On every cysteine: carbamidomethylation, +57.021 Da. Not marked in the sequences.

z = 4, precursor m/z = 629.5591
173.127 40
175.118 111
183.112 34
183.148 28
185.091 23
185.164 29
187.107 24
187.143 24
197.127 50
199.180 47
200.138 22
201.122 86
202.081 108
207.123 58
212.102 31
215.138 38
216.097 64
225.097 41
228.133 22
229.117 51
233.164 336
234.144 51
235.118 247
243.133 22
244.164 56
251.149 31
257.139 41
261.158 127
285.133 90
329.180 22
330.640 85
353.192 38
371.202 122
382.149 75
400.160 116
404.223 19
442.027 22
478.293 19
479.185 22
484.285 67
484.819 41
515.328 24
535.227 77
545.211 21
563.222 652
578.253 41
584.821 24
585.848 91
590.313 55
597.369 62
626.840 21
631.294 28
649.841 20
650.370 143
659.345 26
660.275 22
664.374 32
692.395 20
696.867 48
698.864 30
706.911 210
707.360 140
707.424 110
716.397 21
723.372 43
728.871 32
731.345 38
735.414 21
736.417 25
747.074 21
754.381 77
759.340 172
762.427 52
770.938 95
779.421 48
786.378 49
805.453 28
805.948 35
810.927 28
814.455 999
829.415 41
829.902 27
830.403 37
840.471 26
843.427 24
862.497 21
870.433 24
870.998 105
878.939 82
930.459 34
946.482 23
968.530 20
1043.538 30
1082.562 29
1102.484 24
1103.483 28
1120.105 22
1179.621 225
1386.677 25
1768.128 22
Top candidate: HFDYPVVEDPHPNGAGWLIHSK
Conf.: 99%
Modifications: none
Mass error: -0.3 ppm
Matched intensity: 32%
Cleavages seen: 14 of 21
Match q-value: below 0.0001
Source protein: Plakophilin 1b (PKP1, A0A671YUV4)
Location: 533-554
Protein's organism: Sparus aurata
Precursor neutral mass: 2514.207 Da
Ion assignments: y(2) 234.14, a(2) 257.14, b(2) 285.13, b(5)^2 330.64, y(3)-H2O 353.19, y(3) 371.20, b(3)-H2O 382.15, b(3) 400.16, internal EDPH 479.19, y(4) 484.29, a(4) 535.23, b(4)-H2O 545.21, b(4) 563.22, y(11)^2 590.31, y(5) 597.37, y(12)-H2O^2 649.84, b(5) 660.28, a(6) 731.35, b(6) 759.34, y(7) 840.47, y(16)-NH3^2 870.43, y(16)^2 878.94, y(9) 968.53, y(10) 1082.56, b(9) 1102.48, b(9) M+1 1103.48, y(11) 1179.62

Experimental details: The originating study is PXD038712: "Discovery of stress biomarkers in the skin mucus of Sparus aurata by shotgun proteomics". Sample: Sparus aurata. The sample: material: skin mucus; treatment: hypoxia. The peptides come from proteins digested with trypsin. Measurements were performed with Q Exactive as the instrument.